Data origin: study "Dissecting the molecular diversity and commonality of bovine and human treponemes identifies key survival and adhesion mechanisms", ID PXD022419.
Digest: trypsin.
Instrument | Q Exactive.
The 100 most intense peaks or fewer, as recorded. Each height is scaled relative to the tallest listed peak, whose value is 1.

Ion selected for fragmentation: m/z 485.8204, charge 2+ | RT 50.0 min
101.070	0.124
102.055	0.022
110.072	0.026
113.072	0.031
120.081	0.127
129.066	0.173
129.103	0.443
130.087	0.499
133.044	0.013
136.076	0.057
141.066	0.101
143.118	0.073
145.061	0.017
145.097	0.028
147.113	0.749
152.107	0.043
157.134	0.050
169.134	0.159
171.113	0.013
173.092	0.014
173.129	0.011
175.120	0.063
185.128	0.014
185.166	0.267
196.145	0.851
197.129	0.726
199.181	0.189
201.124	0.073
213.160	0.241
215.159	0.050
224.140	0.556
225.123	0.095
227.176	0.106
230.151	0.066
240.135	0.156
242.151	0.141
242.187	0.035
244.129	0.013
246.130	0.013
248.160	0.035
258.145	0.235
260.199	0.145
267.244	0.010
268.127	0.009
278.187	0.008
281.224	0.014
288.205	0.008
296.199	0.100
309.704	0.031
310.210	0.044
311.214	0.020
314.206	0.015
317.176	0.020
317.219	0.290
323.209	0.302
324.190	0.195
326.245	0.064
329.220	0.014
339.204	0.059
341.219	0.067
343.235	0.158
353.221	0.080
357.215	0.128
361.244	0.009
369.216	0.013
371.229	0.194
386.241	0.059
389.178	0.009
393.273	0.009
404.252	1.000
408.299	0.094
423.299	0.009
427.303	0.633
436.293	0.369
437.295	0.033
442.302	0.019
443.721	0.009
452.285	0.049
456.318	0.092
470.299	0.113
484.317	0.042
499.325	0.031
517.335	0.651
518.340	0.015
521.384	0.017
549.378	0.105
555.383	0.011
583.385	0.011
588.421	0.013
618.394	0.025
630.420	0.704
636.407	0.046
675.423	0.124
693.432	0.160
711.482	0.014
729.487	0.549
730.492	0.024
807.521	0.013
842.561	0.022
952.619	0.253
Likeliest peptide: QLVLISGIK
How sure: high
Alternatives: -
Modifications: none
Calculated monoisotopic mass: 969.6223 Da
Precursor mass error: +4.1 ppm
Cleavages seen: 7 of 8
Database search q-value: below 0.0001
Protein match: Lipoprotein (HMPREF9195_00934, A0AA87NRF3)
Protein positions: 247-255
Precursor neutral mass: 969.626 Da
Assignments:
  101.070 a1
  129.103 y1-H2O
  130.087 y1-NH3
  143.118 int GI-CO
  145.061 int SG
  147.113 y1
  171.113 int GI
  173.129 int IS-CO
  185.166 int LV-CO
  199.181 int LI-CO
  201.124 int IS
  213.160 int LV
  224.140 b2-H2O
  225.123 b2-NH3
  227.176 int LI
  240.135 int ISG-H2O
  242.151 b2
  242.187 y2-H2O
  258.145 int ISG
  260.199 y2
  296.199 int LIS-H2O
  314.206 int LIS
  317.219 y3
  323.209 b3-H2O
  324.190 b3-NH3
  326.245 int LVL
  341.219 b3
  371.229 int LISG
  386.241 y4-H2O
  404.252 y4
  436.293 b4-H2O
  437.295 b4-H2O M+1
  499.325 y5-H2O
  517.335 y5
  518.340 y5 M+1
  549.378 b5-H2O
  630.420 y6
  636.407 b6-H2O
  693.432 b7-H2O
  711.482 y7-H2O
  729.487 y7
  730.492 y7 M+1